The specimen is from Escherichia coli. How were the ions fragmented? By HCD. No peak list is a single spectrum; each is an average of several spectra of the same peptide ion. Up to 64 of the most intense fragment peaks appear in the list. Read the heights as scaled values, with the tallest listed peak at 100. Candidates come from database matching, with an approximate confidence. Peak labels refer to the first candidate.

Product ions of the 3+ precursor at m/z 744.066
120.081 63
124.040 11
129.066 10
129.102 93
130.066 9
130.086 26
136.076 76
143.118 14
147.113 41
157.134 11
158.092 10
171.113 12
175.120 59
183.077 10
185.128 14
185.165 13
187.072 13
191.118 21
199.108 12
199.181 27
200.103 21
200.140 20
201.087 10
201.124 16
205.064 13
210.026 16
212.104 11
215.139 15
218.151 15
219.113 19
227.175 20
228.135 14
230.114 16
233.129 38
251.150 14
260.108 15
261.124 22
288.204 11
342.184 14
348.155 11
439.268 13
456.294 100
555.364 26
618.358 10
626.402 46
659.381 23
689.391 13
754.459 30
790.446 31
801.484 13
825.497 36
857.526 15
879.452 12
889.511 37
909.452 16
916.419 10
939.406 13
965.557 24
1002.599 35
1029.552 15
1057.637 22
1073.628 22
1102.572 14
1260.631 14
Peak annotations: 136.076 is Imm-Y, 158.092 is y1-NH3+, 175.120 is y1+, 183.077 is b2-NH3+, 200.103 is b2+, 288.204 is y2+, 342.184 is PML internal, 439.268 is y4-NH3+, 456.294 is y4+, 555.364 is y5+, 626.402 is y6+, 754.459 is y7+, 825.497 is y8+, 965.557 is y10-CH4SO+, 1029.552 is y10+, 1102.572 is b11+
Assignment: AQKPMLYVGGGVGM(ox)AQAVPALR [90%]
Molecular formula: C98H164N28O27S2 | Bond coverage: 10 of 21 | Protein: Putative acetolactate synthase isozyme 2 large subunit (ilvG, P0DP89) | Residues whose order the peaks leave open: A1-Q2, K3-G11, G13-M14, P19-A20